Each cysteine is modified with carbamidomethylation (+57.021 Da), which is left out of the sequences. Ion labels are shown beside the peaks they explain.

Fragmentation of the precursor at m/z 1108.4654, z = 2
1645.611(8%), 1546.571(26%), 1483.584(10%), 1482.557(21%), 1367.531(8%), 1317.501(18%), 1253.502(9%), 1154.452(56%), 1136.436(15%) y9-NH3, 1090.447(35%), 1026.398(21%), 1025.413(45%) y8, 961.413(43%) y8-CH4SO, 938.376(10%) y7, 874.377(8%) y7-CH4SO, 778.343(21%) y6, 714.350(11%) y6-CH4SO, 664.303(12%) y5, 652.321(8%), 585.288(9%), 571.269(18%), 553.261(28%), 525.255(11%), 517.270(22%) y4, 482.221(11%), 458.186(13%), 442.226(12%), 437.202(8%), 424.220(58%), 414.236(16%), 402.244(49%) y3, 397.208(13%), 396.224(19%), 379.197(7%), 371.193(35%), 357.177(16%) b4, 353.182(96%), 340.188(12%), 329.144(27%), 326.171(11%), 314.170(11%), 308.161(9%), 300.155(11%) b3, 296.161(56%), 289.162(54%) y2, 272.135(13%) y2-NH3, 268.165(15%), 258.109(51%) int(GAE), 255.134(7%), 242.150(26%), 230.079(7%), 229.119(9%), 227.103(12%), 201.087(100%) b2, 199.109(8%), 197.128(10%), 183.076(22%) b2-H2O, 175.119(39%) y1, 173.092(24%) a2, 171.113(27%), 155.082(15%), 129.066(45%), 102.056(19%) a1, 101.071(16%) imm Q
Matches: {"EAVGAEVDEYQSCNM[Oxidation]DINR": "99%"}
Mods: oxidation on M15; Monoisotopic mass: 2214.9158 Da; Bond coverage: 11 of 18; From protein: Carboxypeptidase (DASC09_019470, A0AAV5QJ30); Protein positions: 411-429; Neutral mass: 2214.916 Da; Residues the ladder does not order: E1-A2, A5-Q11

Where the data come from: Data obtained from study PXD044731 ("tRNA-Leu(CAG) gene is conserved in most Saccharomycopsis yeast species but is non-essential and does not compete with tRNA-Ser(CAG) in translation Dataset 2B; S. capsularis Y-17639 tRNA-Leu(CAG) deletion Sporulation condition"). This one is from Saccharomycopsis capsularis. Conditions of this sample: strain: NRRL Y-17639; genotype: tRNA-Leu(CAG) deletion; material: cells; treatment: sporulation condition; medium: YM agar; time: 24 days at 25 °C. Protease for the digest: trypsin. Instrument used: Q Exactive. Charge deconvolution was applied to those fragments whose charge was readable.